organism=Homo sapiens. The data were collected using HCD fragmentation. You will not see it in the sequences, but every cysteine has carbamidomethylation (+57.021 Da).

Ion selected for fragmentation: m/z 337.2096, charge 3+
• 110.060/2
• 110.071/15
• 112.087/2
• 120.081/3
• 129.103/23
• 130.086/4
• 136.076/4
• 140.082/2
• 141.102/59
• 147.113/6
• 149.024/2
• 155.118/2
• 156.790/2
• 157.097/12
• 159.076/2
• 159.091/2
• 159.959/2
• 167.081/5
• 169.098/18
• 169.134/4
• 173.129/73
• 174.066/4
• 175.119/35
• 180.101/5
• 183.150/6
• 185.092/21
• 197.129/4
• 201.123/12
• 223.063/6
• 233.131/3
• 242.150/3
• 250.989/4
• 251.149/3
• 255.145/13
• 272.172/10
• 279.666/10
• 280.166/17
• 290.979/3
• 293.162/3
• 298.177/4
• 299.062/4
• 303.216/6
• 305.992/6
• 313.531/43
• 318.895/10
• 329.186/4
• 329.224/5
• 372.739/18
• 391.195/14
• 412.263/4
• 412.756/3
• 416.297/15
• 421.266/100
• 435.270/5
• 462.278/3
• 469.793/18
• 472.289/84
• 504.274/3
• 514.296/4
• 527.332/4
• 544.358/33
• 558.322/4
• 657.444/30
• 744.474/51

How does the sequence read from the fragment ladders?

Since the precursor at m/z 337.2096 has charge 3+, its neutral mass is 1008.607 Da.

y series, C-terminal end first, starting from the mass of water plus a proton (19.018):
y1 175.119: +156.101 = R
y2 303.216: +128.097 = K
y3 416.297: +113.081 = L/I
y4 544.358: +128.061 = Q
y5 657.444: +113.086 = L/I
y6 744.474: +87.030 = S
From the last y ion up to MH+: 265.14 = a gap that fits H + K (order open)

That gives [265.14]SLQLKR; these steps do not settle the rest. Any L could be I.

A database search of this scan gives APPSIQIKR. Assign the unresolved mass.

APP accounts for the 265.14 gap (calc. 265.143).
Peptide mass: 1008.608 Da (calculated).

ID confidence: 99%
Annotation: 421.266 [y7++]; 173.129 [internal SI-CO]; 141.102 [a2]; 744.474 [y6]; 313.531 [y8+++]; 175.119 [y1]; 544.358 [y4]; 657.444 [y5]; 185.092 [internal PS]; 469.793 [y8++]; 169.098 [b2]; 372.739 [y6++]; 280.166 [internal PSI-H2O]; 416.297 [y3]; 157.097 [internal PS-CO]; 201.123 [internal SI]; 303.216 [y2]; 167.081 [internal PS-H2O]; 329.224 [y5++]; 298.177 [internal PSI]; 412.263 [y7-H2O++]; 527.332 [y4-NH3]; 412.756 [y7-NH3++]; 242.150 [internal IQ]; 112.087 [imm. R-NH3]